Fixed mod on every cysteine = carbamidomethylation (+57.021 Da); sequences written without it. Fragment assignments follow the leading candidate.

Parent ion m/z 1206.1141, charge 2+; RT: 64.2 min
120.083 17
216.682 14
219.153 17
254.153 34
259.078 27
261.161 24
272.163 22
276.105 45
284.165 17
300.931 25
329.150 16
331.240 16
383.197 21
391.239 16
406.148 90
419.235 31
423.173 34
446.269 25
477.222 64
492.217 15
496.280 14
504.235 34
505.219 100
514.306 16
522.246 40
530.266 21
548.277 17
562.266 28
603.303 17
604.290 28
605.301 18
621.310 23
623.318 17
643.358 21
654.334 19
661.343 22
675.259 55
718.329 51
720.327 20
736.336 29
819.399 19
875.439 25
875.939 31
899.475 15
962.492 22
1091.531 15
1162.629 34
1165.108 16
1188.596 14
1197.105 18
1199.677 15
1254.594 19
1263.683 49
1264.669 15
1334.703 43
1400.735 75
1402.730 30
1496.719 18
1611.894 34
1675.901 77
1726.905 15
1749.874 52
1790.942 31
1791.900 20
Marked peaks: 331.240 y3 +ALK | 446.269 y4 +D | 1162.629 y12 | 1263.683 y13 +T | 1334.703 y14 +A | 1675.901 y17 +PML | 1790.942 y18 +D | 276.105 b2 +QM[Oxidation] | 423.173 b3 +F | 522.246 b4 +V | 621.310 b5 +V | 736.336 b6 +D | 1199.677 y13-CH4SO | 1611.894 y17-CH4SO | 259.078 b2-NH3 | 406.148 b3-NH3 | 504.235 b4-H2O | 505.219 b4-NH3 | 603.303 b5-H2O | 604.290 b5-NH3 | 718.329 b6-H2O | 1197.105 precursor-H2O^2 | 254.153 SAI-H2O internal | 272.163 SAI internal | 120.083 Imm-F
ID: QM[Oxidation]FVVDPMLATGGSAIM[Oxidation]AIDALK
Chance of being right: 0.90
Mods: oxidation on M2 and oxidation on M17; Molecular formula: C105H175N25O33S3; Monoisotopic mass: 2410.1946 Da; Cleavages seen: 10 of 22; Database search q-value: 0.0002

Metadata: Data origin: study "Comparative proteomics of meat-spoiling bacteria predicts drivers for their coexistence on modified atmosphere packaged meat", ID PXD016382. The sample: material: bacterial cells; medium: meat simulation medium; time: exponential growth phase. Enzymatic digestion was performed using trypsin. Instrument used: Q Exactive HF-X. Fragmentation used: HCD.